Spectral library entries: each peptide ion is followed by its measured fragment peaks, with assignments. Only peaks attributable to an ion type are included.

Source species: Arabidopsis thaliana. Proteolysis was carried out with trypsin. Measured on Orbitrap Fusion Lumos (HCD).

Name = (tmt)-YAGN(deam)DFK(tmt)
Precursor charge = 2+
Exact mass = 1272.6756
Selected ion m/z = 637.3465
m/e | Height | assignment
--- | --- | ---
230.171 | 1.000 | whole tag
365.239 | 0.205 | a1
376.277 | 0.247 | y1
393.235 | 0.374 | b1
436.276 | 0.065 | a2
464.272 | 0.219 | b2
521.295 | 0.109 | b3
523.345 | 0.666 | y2
751.347 | 0.429 | b5
753.399 | 0.137 | y4
810.420 | 0.174 | y5
881.458 | 0.261 | y6
//
How sure: probable, 90%

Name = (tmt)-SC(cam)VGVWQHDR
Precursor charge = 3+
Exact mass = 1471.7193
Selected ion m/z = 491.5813
m/e | Height | assignment
--- | --- | ---
110.071 | 0.061 | imm(H)
159.092 | 0.512 | imm(W)
175.119 | 0.299 | y1
214.106 | 0.063 | y3²⁺
230.171 | 0.169 | whole tag
253.094 | 0.047 | int(HD)
269.131 | 0.046 | y4-H2O²⁺
290.146 | 0.080 | y2
317.203 | 0.078 | b1
362.663 | 0.140 | y5-NH3²⁺
410.179 | 0.076 | y3-NH3
427.206 | 0.294 | y3
449.239 | 0.090 | a2
477.234 | 0.520 | b2
537.254 | 0.059 | y4-H2O
538.238 | 0.133 | y4-NH3
548.307 | 0.120 | a3
555.264 | 0.370 | y4
576.302 | 0.170 | b3
633.324 | 1.000 | b4
704.397 | 0.224 | a5
724.318 | 0.045 | y5-NH3
732.392 | 0.367 | b5
741.343 | 0.526 | y5
840.412 | 0.071 | y6
897.432 | 0.132 | y7
//
How sure: secure, 99%

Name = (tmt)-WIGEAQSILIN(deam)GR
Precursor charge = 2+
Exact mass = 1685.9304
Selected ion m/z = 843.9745
m/e | Height | assignment
--- | --- | ---
175.119 | 0.092 | y1
230.170 | 0.438 | whole tag
232.141 | 1.000 | y2
330.141 | 0.074 | y3-NH3
347.168 | 0.329 | y3
388.255 | 0.078 | a1
416.250 | 0.305 | b1
460.253 | 0.044 | y4
529.334 | 0.127 | b2
586.354 | 0.058 | b3
715.400 | 0.178 | b4
786.436 | 0.123 | b5
834.970 | 0.046 | prec-H2O²⁺
914.494 | 0.126 | b6
972.548 | 0.092 | y9
983.516 | 0.084 | b7-H2O
1001.525 | 0.173 | b7
1096.599 | 0.073 | b8-H2O
1114.609 | 0.134 | b8
1158.611 | 0.173 | y11
1227.691 | 0.171 | b9
1271.694 | 0.162 | y12
1340.777 | 0.051 | b10
1455.801 | 0.168 | b11
//
How sure: secure, 99%

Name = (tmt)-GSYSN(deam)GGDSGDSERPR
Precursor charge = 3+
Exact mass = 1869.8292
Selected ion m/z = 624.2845
m/e | Height | assignment
--- | --- | ---
112.087 | 0.065 | imm(R-NH3)
136.076 | 0.118 | imm(Y)
145.061 | 0.069 | int(SG)
175.119 | 0.152 | y1
203.066 | 0.064 | int(SN(deam))
214.640 | 0.242 | y3²⁺
230.077 | 0.079 | int(N(deam)GG)
230.170 | 0.156 | whole tag
255.147 | 0.121 | y2-NH3
260.088 | 0.081 | int(SN(deam)G)
272.172 | 0.348 | y2
287.192 | 0.068 | b1
322.678 | 0.786 | y5²⁺
374.224 | 0.221 | b2
411.247 | 0.124 | y3-NH3
428.273 | 0.088 | y3
443.213 | 0.073 | y8-H2O²⁺
452.218 | 1.000 | y8²⁺
509.293 | 0.106 | a3
537.287 | 0.246 | b3
540.289 | 0.092 | y4-NH3
566.753 | 0.551 | y11²⁺
606.310 | 0.083 | b4-H2O
618.282 | 0.087 | prec-H2O³⁺
618.615 | 0.169 | prec-NH3³⁺
627.322 | 0.228 | y5-NH3
644.348 | 0.144 | y5
739.347 | 0.607 | b5
742.349 | 0.136 | y6-NH3
796.369 | 0.115 | b6
799.370 | 0.207 | y7-NH3
853.389 | 0.146 | b7
886.403 | 0.157 | y8-NH3
903.430 | 0.089 | y8
968.417 | 0.478 | b8
1227.496 | 0.135 | b11
//
How sure: secure, 99%